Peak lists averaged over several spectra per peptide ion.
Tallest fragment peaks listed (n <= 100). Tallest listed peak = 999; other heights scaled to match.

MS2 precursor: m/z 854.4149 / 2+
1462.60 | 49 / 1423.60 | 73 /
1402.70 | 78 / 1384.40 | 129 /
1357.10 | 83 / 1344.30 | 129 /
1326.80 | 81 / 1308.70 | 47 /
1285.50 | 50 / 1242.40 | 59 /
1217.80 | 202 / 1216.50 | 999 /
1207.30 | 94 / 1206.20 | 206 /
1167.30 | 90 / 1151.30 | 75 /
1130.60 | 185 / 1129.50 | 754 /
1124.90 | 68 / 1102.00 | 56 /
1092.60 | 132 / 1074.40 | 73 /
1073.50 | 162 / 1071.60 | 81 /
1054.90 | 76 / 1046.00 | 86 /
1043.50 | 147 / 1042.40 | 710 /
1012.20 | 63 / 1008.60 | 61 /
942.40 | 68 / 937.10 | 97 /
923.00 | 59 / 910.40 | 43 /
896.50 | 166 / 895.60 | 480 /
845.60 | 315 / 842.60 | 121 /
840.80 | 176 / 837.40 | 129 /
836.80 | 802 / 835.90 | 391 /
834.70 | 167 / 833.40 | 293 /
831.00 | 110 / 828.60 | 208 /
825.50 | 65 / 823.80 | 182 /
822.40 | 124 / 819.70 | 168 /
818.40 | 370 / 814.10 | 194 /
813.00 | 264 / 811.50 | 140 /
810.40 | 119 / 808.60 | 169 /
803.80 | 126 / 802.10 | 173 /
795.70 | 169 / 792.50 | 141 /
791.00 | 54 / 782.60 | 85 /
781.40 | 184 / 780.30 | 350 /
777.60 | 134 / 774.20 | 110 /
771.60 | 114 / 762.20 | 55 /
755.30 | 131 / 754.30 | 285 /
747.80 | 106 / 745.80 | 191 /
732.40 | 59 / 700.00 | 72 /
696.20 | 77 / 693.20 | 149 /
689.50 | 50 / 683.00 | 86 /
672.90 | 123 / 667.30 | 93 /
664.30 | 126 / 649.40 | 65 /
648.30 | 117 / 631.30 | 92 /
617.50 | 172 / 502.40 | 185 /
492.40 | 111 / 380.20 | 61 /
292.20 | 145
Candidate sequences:
1) LSYQSSFDYDTLLR - 99%
PTMs: none
Formula: C77H114N18O26
Matched intensity: 38%
Peak identities: 492.40: b4, 502.40: y4, 617.50: y5, 648.30: b6-H2O, 672.90: y11^2, 754.30: y12^2, 762.20: y6-H2O, 780.30: y6, 781.40: y6 13C, 845.60: p-H2O^2, 895.60: y7, 896.50: y7 13C, 910.40: b8-H2O, 1042.40: y8, 1043.50: y8 13C, 1073.50: b9-H2O, 1129.50: y9, 1130.60: y9 13C, 1216.50: y10, 1402.70: b12-H2O

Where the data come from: The sample under study is from Schizosaccharomyces pombe. Ions fragmented via CID. MS2 resolution: low (0.5 m/z tolerance).